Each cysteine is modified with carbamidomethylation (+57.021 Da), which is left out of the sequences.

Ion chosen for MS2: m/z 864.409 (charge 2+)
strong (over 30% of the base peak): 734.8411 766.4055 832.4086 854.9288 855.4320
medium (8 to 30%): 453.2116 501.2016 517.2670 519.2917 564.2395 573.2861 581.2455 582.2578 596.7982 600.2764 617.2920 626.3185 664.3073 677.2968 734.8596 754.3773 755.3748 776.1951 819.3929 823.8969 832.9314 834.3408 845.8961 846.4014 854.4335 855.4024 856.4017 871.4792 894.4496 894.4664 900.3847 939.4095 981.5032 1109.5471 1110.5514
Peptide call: M[Oxidation]LGYTDHQFTELTR (toss-up)
Measured neutral mass: 1726.803 Da
Interpreted peaks:
564.24 → b5-18
582.26 → b5
766.41 → y6
832.41 → prec-64^2
834.34 → b7
855.40 → prec-18^2
894.47 → y7

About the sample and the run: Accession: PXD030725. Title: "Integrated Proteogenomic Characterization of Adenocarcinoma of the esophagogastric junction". In terms of species, the sample is from Homo sapiens. Sample details: material: esophagogastric junction tissue. The proteins underwent trypsin digestion. Instrument used: autoflex.